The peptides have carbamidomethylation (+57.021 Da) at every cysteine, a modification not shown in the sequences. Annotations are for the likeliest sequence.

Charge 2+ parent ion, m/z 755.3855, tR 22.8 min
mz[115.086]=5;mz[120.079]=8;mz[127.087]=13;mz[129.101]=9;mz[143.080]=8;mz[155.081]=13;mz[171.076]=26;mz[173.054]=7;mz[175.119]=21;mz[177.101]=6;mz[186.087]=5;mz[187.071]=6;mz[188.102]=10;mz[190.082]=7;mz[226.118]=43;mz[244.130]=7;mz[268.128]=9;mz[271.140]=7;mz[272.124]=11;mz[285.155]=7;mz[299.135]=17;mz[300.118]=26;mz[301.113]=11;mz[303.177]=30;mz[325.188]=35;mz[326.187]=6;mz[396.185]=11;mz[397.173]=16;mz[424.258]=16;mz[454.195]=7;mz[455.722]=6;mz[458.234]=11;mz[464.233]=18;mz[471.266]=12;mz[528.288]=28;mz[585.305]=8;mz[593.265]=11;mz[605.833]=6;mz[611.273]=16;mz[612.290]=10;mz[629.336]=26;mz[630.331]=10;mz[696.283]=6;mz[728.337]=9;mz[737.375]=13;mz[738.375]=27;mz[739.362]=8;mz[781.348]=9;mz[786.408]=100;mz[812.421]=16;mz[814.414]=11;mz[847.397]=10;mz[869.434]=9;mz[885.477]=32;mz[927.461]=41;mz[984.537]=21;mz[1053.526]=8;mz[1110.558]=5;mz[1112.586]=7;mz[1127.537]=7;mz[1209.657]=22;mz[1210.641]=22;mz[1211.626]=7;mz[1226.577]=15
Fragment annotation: 175.12 [y1], 303.18 [y2], 786.41 [y7], 885.48 [y8], 984.54 [y9], 1112.59 [y10], 1209.66 [y11], 173.05 [b2], 301.11 [b3], 325.19 [internal PQV]
Possible identities:
1) DGQPQVVPVATDQR [99%]
Mods: none
Calculated monoisotopic mass: 1508.7583 Da
Bonds covered: 8 of 13
Observed mass: 1508.756 Da

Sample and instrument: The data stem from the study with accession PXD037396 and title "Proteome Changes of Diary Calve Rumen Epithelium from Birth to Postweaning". The material is from Bos taurus. Protein digestion was performed with trypsin. MS instrument: Q Exactive HF | fragmentation: HCD.